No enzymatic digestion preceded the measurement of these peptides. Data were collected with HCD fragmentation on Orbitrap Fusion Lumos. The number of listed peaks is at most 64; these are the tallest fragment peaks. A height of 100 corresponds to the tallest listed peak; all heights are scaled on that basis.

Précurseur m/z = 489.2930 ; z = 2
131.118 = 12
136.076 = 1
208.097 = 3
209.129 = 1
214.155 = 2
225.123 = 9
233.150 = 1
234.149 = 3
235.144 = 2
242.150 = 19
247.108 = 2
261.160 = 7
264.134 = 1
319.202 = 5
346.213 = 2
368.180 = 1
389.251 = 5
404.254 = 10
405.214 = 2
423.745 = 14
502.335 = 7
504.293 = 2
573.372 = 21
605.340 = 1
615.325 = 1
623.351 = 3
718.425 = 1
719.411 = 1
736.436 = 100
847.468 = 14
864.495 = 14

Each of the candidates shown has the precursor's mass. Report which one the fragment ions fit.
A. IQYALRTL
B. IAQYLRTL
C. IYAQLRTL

Answer: A (IQYALRTL).

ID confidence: confident
Peaks accounted for: 136.076 is immonium Y, 214.155 is a2+, 225.123 is b2-NH3+, 233.150 is y2+, 242.150 is b2+, 389.251 is y3+, 405.214 is b3+, 423.745 is b7++, 502.335 is y4+, 504.293 is int YALR, 573.372 is y5+, 718.425 is y6-H2O+, 719.411 is y6-NH3+, 736.436 is y6+, 847.468 is y7-NH3+, 864.495 is y7+